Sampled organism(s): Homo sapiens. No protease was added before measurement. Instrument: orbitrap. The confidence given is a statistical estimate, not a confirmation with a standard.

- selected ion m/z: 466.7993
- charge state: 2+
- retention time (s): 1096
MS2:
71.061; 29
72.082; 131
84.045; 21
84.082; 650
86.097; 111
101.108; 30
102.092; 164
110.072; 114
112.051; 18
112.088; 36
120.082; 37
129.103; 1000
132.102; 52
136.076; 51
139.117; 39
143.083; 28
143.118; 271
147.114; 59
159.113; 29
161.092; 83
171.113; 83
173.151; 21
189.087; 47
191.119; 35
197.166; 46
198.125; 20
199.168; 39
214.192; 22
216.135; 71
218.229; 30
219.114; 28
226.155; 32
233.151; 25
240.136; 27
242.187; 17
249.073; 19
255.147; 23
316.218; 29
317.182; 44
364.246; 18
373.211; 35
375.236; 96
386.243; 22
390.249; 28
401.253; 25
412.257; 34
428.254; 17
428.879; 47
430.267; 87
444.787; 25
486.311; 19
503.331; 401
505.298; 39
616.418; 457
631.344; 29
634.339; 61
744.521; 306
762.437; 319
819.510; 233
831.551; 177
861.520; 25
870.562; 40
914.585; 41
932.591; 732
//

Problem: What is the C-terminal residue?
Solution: It is leucine or isoleucine (L/I).

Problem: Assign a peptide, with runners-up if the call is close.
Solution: TSKIKSRL (confident, 99%)

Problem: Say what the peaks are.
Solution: precursor+ 932.591 | K-NH3 immonium 84.082 | y(5)+ 616.418 | y(4)+ 503.331 | y(6)+ 744.521 | y(7)+ 831.551 | L/I immonium 86.097 | y(3)+ 375.236 | b(4)+ 430.267 | a(2)+ 161.092 | y(1)+ 132.102 | b(2)+ 189.087 | b(3)+ 317.182 | R-NH3 immonium 112.088 | b(4)-H2O+ 412.257 | K immonium 101.108 | b(7)++ 401.253 | y(4)-NH3+ 486.311 | y(6)-NH3++ 364.246

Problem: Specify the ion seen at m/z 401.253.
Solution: It is b(7)++ at m/z 401.253: the first 7 residues (TSKIKSR), charge 2+.

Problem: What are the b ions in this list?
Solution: b2, b3, b4 and b7.

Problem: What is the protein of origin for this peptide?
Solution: Exportin-6 (XPO6, Q96QU8), residues 429 to 436.